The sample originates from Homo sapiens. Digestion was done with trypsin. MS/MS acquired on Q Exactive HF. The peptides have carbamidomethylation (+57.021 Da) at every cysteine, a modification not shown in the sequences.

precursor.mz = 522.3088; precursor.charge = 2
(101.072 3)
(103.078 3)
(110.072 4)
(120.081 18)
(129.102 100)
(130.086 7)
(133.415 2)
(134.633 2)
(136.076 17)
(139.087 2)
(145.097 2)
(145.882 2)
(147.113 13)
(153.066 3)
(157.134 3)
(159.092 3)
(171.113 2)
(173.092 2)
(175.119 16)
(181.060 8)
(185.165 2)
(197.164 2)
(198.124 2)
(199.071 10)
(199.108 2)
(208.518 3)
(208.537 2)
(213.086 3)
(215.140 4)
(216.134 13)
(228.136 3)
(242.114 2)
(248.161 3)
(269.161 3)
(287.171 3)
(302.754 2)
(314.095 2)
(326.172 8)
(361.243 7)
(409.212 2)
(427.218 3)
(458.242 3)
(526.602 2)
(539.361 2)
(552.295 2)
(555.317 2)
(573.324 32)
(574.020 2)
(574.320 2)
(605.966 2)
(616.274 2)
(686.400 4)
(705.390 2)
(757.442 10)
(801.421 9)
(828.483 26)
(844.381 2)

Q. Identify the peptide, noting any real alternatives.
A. SKAALPDLTK
Assignment confidence: almost certain, 99%

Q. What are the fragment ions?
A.
ion	m/z
y1-H2O	129.102
y1-NH3	130.086
y1	147.113
b2-H2O	198.124
b2-NH3	199.108
b2	216.134
y2	248.161
b3-H2O	269.161
b3	287.171
int. LPD	326.172
y3	361.243
int. PDLT	427.218
y5-H2O	555.317
y5	573.324
y6	686.400
y7	757.442
y8	828.483

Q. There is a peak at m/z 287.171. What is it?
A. The signal at m/z 287.171 is annotated b3: the first 3 residues (SKA), charge 1+.